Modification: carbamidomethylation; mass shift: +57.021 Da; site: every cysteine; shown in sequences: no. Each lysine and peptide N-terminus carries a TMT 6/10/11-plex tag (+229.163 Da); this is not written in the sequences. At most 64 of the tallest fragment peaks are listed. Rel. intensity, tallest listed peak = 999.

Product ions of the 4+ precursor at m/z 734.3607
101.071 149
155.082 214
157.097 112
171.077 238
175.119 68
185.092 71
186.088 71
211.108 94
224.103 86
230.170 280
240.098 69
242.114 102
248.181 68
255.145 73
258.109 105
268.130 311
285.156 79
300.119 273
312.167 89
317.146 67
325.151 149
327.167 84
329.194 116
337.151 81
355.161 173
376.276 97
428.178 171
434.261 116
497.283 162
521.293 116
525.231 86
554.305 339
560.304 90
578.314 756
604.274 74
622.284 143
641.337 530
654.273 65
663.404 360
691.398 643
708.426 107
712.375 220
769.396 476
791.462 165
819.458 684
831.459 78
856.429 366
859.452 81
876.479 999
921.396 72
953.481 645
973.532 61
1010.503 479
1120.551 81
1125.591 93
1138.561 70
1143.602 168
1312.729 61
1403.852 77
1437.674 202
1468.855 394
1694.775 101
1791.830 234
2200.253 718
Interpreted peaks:
  876.479 b7
  578.314 b4
  819.458 b6
  953.481 y11
  691.398 b5
  641.337 y7
  1010.503 y12
  769.396 y9
  856.429 y10
  663.404 a5
  554.305 y6
  268.130 int(GPP(ox))
  230.170 tag ion
  300.119 int(P(ox)GE)
  171.077 int(P(ox)G)
  1791.830 y20
  712.375 y8
  155.082 int(GP)
  1437.674 y16
  355.161 int(PP(ox)GS)
  428.178 int(P(ox)GEQ)
  1143.602 b10
  791.462 a6
  497.283 y5
  101.071 Imm-Q
  325.151 int(GPP(ox)G)
  521.293 b3
  329.194 y3
  434.261 b2
  157.097 int(PS-CO)
  258.109 int(EQ)
  242.114 int(GPS)
  1694.775 y19
  211.108 int(PP(ox))
  1125.591 b10-H2O
  560.304 b4-H2O
  312.167 y3-NH3
  224.103 int(GPS-H2O)
  525.231 int(P(ox)GPP(ox)GS)
  1120.551 y13-H2O
  859.452 b7-NH3
  255.145 y2-NH3
  185.092 int(PS)
  186.088 int(QG)
  1138.561 y13
  240.098 int(EQ-H2O)
  175.119 y1
  973.532 b8
Possible peptides: {"GFSGLQGPP(ox)GPP(ox)GSP(ox)GEQGPSGASGPAGPR": "leaning"}
Observed mass: 2933.414 Da

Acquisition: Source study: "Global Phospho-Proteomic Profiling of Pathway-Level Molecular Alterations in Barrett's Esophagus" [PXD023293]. Sample species: Homo sapiens. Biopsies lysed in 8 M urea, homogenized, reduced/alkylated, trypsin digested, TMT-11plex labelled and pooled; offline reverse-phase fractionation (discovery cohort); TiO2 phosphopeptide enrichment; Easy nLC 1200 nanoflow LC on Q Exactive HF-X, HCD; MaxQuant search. Recorded for this sample: material: esophageal biopsy; multiplexed: Barrett's esophagus, paired adjacent normal and non-Barrett's control biopsies. Digested with trypsin. For these measurements the instrument was Q Exactive HF-X. Fragment peaks have been charge-reduced to 1+ wherever their charge could be determined.